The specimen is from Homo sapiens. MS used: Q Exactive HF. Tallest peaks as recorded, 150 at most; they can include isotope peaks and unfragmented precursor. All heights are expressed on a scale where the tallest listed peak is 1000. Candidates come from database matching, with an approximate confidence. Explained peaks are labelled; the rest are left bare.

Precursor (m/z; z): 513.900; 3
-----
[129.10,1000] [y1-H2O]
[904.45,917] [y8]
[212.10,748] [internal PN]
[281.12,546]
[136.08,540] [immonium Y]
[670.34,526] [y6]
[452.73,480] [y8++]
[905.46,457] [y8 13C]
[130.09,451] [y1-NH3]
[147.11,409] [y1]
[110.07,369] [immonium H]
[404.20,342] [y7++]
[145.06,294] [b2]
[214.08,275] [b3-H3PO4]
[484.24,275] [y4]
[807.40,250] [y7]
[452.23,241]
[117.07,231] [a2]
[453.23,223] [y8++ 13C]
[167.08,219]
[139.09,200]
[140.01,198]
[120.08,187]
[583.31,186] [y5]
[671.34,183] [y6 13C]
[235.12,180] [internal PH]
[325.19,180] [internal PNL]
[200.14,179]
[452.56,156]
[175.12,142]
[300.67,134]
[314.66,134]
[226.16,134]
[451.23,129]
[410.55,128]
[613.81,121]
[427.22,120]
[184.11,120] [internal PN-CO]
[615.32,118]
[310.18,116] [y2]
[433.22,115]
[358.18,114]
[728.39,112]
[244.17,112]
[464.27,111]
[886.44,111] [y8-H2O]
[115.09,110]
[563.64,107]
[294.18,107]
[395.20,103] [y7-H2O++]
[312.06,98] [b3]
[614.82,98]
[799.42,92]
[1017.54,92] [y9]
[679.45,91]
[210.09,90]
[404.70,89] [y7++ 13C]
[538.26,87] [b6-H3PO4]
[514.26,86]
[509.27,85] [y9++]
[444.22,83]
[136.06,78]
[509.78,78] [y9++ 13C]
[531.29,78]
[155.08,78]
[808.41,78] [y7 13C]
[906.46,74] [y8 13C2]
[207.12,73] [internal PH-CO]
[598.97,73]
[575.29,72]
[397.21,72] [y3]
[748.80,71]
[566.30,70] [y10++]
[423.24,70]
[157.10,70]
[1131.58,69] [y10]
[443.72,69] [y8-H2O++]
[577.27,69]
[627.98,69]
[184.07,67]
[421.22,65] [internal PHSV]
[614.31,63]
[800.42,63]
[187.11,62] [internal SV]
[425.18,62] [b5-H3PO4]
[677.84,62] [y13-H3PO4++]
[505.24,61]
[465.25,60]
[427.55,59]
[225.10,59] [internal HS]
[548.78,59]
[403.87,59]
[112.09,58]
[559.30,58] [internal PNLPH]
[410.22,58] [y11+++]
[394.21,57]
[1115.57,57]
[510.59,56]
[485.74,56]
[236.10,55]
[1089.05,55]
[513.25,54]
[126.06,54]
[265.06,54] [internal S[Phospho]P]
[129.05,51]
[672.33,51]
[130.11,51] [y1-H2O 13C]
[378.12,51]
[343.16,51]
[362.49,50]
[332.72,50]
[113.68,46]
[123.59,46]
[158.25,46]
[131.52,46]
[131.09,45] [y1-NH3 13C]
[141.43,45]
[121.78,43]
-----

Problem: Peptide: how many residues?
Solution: It has 14 residues.

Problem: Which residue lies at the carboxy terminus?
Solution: Lysine (K)

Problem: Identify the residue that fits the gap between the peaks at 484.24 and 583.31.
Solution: Here the gap is 99.07, a match for valine (V) with its residue mass of 99.07.

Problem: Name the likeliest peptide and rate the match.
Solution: SGS[Phospho]PNLPHSVSSYK, fairly confident